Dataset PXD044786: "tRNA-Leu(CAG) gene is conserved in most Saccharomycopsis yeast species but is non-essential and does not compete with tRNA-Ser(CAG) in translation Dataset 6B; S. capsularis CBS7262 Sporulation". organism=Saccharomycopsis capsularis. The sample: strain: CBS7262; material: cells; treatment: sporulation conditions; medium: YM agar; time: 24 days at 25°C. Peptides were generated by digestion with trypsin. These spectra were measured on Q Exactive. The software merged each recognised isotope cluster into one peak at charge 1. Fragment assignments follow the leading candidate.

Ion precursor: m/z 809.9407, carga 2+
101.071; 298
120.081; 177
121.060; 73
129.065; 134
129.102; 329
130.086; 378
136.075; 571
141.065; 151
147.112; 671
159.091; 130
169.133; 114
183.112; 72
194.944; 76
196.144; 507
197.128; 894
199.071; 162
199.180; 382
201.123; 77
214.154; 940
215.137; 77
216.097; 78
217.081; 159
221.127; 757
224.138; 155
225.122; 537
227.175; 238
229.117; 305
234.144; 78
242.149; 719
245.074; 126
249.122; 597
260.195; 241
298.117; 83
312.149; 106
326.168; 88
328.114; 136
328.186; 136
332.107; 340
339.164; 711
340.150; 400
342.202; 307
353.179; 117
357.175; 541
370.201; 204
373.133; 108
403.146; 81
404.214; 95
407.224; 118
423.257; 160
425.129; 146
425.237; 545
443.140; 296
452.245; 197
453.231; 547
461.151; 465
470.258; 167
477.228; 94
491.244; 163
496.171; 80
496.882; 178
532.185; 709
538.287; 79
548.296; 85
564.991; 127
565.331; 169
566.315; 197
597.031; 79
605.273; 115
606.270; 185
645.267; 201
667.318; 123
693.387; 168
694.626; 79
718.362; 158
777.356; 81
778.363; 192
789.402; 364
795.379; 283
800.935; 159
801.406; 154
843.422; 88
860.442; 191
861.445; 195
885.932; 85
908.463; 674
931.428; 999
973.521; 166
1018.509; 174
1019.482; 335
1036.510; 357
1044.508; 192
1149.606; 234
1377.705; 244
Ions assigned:
a2 214.154
b2 242.149
b3-H2O 339.164
y7 908.463
y1 147.112
immonium Y 136.075
b4-NH3 453.231
b3 357.175
b2-NH3 225.122
b3-NH3 340.150
internal LL-CO 199.180
y1-NH3 130.086
y8 1036.510
y8-NH3 1019.482
y1-H2O 129.102
internal LDL 342.202
internal LD 229.117
a1 101.071
y6 795.379
y11 1377.705
y2 260.195
internal LL 227.175
y9 1149.606
b4-H2O 452.245
b5-NH3 566.315
y6-NH3 778.363
y8-H2O 1018.509
b5-H2O 565.331
b6-H2O 693.387
b4 470.258
y3 423.257
internal ED-CO 217.081
p-H2O²⁺ 800.935
b2-H2O 224.138
p-NH3²⁺ 801.406
internal ED 245.074
y5 667.318
internal QED 373.133
y4 538.287
internal LD-CO 201.123
Proposed peptide: QLDLLQLQEDYIK (prob. 99%)
Modified residues: none
Explained intensity: 52%